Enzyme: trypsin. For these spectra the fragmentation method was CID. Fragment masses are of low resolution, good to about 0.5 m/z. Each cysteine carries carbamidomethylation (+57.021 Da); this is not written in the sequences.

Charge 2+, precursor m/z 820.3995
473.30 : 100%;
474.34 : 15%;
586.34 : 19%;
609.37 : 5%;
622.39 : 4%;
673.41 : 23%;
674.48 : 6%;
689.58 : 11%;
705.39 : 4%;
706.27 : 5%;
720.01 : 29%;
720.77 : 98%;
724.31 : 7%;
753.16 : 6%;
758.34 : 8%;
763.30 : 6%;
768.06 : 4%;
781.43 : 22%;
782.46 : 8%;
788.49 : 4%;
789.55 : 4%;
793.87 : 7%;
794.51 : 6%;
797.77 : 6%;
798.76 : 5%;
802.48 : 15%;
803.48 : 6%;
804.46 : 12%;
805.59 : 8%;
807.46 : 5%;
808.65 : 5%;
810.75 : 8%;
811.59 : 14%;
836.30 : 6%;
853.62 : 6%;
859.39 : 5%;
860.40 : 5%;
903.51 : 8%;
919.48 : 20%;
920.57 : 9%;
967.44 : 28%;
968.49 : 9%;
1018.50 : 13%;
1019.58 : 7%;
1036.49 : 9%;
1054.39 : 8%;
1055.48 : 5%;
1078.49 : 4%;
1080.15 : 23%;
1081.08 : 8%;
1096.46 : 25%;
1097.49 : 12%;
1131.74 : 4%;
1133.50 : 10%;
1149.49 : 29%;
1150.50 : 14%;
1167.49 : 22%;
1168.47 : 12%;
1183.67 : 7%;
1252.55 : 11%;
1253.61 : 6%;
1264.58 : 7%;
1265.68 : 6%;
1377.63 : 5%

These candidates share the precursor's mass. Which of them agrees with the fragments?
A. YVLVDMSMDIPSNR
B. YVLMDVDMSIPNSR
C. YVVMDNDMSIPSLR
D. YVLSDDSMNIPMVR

B, that is, YVLMDVDMSIPNSR. Count the b and y ions that match: 9 for A, 15 for B, 7 for C and 5 for D.

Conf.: 0.90
Annotation:
y4	473.30
y5	586.34
y6	673.41
y7	804.46
y8	919.48
y9	1018.50
y10	1133.50
y12	1377.63
y12 2+	689.58
b5	622.39
b7	836.30
b8	967.44
b9	1054.39
b10	1167.49
b9-H2O	1036.49
b10-H2O	1149.49
precursor-H2O 2+	811.59
y4 M+1	474.34
y6 M+1	674.48
y7 M+1	805.59
y8 M+1	920.57
b8 M+1	968.49
y9 M+1	1019.58
b9 M+1	1055.48
b10-H2O M+1	1150.50
b10 M+1	1168.47